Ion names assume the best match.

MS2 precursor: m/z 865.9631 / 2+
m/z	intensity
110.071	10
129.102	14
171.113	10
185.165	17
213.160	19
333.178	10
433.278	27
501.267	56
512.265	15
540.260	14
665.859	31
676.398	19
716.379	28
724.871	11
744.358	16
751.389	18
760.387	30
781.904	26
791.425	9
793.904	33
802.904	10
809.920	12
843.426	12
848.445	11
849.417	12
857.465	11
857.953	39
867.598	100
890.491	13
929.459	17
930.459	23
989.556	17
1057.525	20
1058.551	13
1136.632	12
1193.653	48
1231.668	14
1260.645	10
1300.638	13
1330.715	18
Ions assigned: 333.178 is y3 +GEK, 501.267 is y5 +PA, 929.459 is y9, 213.160 is b2 +IV, 129.102 is y1-H2O, 185.165 is a2, 857.465 is precursor-NH3^2+
Candidate: IVASTTTKGEEIPAGEK
How sure: very likely, 90%
PTMs: none; Formula: C74H127N19O28; Theoretical neutral mass: 1729.9098 Da; Cleavages seen: 4 of 16; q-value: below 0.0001; Residues whose order the peaks leave open: I1-V2, A3-K8, G9-I12, P13-A14, G15-K17

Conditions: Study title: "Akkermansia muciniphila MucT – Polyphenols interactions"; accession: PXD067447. Species sampled: Akkermansia muciniphila ATCC BAA-835. Experimental condition: strain: MucT (ATCC BAA-835); material: cells; medium: basal medium; treatment: vehicle control; time: 12 h. Enzyme: trypsin. The fragmentation method was HCD, and the measurements were made on Orbitrap Exploris 480.